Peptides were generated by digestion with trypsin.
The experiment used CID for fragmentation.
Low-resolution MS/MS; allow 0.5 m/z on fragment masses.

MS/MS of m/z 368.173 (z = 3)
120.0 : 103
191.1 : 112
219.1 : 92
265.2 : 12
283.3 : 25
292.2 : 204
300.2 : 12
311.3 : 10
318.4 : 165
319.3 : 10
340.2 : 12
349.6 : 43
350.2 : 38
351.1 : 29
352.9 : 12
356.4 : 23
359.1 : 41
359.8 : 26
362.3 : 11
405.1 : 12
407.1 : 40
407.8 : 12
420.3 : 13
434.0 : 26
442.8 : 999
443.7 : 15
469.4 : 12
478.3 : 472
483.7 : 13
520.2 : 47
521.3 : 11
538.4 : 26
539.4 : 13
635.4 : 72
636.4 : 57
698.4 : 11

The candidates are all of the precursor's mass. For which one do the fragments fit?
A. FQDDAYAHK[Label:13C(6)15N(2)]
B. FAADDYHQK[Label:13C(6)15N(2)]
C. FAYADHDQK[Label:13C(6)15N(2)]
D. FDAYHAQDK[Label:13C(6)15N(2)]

(B)
Count of matched b and y ions: 3 for A, 11 for B, 5 for C and 4 for D.

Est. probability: 99%
Assignments: 120.0 -> Imm-F; 191.1 -> a2; 219.1 -> b2; 283.3 -> y2; 292.2 -> y4^2; 349.6 -> y5^2; 434.0 -> y7-H2O^2; 442.8 -> y7^2; 478.3 -> y8^2; 520.2 -> b5; 521.3 -> b5 13C